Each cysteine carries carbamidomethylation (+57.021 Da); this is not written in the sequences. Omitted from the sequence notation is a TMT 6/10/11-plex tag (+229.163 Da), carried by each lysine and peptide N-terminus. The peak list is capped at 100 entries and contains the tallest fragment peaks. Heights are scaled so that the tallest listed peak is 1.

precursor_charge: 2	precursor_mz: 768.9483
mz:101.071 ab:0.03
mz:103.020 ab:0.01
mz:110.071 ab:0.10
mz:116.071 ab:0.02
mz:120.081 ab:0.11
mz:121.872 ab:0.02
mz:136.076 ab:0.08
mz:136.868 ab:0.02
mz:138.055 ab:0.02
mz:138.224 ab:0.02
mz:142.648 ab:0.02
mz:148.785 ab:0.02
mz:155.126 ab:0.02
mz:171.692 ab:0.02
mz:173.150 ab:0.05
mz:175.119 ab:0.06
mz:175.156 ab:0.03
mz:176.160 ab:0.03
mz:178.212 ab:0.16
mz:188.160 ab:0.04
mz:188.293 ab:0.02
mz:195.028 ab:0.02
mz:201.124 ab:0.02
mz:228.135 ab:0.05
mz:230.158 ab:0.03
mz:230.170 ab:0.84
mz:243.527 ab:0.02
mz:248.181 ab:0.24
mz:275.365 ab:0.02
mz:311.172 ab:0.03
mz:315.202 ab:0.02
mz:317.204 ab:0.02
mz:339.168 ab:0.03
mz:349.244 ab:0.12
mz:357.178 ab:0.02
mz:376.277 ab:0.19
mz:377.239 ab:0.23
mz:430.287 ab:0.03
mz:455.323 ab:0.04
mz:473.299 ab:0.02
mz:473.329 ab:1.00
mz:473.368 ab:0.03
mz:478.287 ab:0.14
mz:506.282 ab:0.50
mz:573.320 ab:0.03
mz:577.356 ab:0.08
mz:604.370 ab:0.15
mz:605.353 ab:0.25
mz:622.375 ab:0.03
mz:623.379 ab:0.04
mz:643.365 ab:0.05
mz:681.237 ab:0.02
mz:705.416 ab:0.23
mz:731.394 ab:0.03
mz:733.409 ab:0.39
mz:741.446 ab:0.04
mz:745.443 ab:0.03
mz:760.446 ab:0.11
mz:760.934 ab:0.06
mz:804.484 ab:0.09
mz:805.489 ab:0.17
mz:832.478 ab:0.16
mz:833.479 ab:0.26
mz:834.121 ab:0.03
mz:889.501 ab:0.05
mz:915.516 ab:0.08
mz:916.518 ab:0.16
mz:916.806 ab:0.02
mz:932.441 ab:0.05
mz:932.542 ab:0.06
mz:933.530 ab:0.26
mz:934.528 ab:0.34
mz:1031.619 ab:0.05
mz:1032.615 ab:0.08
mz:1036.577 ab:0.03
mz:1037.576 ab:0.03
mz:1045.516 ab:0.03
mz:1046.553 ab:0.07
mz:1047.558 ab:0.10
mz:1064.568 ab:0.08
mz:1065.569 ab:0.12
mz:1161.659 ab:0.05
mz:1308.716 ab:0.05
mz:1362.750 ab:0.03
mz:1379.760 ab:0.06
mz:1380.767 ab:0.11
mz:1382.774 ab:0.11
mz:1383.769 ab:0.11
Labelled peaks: [(376.277, "y1 +K"), (473.329, "y2 +P"), (604.370, "y3 +M"), (705.416, "y4 +T"), (804.484, "y5 +V"), (932.542, "y6 +Q"), (1031.619, "y7 +V"), (377.239, "b1 +F"), (506.282, "b2 +E"), (605.353, "b3 +V"), (733.409, "b4 +Q"), (832.478, "b5 +V"), (933.530, "b6 +T"), (1064.568, "b7 +M"), (915.516, "b6-18"), (1046.553, "b7-18"), (349.244, "a1"), (478.287, "a2"), (577.356, "a3"), (1036.577, "a7"), (201.124, "VT internal"), (228.135, "VQ internal"), (339.168, "EVQ-18 internal"), (357.178, "EVQ internal"), (101.071, "imm(Q)"), (120.081, "imm(F)"), (230.170, "whole tag"), (1037.576, "a7 M+1")]
Sequence: FEVQVTMPK
Estimated confidence: 99%
Mass error: +2.2 ppm
Matched intensity: 59%
Source protein: Alpha-2-macroglobulin (A2M, A0ABI7YCN6)
Residues: 218-226
Precursor neutral mass: 1535.882 Da

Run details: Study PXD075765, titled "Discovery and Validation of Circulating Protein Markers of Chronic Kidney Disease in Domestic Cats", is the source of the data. organism=Felis catus. Protease used: trypsin. Note that the instrument was Orbitrap Fusion Lumos.